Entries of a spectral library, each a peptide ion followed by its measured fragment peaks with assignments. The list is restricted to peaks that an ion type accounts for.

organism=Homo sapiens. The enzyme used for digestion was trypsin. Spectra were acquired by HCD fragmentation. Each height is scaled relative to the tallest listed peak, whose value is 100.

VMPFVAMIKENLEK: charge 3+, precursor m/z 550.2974
{102.055, 6} Imm-E / {104.053, 26} Imm-M /
{120.081, 62} Imm-F / {129.102, 83} y1-H2O /
{130.065, 5} y2-NH3++ / {130.086, 19} y1-NH3 /
{147.112, 24} y1 / {203.120, 100} a2 /
{231.115, 18} b2 / {258.144, 7} y2-H2O /
{276.152, 6} y2 / {344.195, 25} internal PFV /
{415.231, 22} internal PFVA / {473.591, 20} y12+++ /
{485.273, 5} y4-H2O / {503.279, 5} y4 /
{538.290, 14} y9++ / {546.272, 14} internal PFVAM /
{587.824, 15} y10++ / {632.321, 17} y5 /
{661.352, 17} y11++ / {709.886, 27} y12++ /
{760.419, 24} y6 / {873.501, 21} y7 /
{1004.539, 13} y8 / {1075.584, 33} y9 /
{1174.638, 16} y10
How sure: confident

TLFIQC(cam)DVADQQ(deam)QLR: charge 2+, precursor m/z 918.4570
{120.081, 41} Imm-F / {175.119, 39} y1 /
{187.144, 91} a2 / {215.139, 100} b2 /
{233.165, 48} internal LF-CO / {242.150, 15} internal IQ /
{261.160, 21} internal LF / {286.141, 6} internal DVA /
{288.204, 15} y2 / {344.197, 7} b3-H2O /
{362.207, 78} b3 / {389.218, 7} internal FIQ /
{416.260, 11} y3 / {503.194, 5} internal QC(cam)DV /
{545.303, 9} y4 / {656.337, 5} y5-NH3 /
{672.301, 12} y11-H2O++ / {673.362, 56} y5 /
{788.388, 30} y6 / {842.401, 5} y7-NH3 /
{859.425, 60} y7 / {958.495, 55} y8 /
{1073.523, 30} y9 / {1233.552, 68} y10 /
{1343.599, 18} y11-H2O / {1344.587, 35} y11-NH3 /
{1361.611, 92} y11 / {1474.692, 31} y12 /
{1621.760, 19} y13
How sure: probable
Runners-up: TLFIQC(cam)DVADQQQ(deam)LR (unlikely)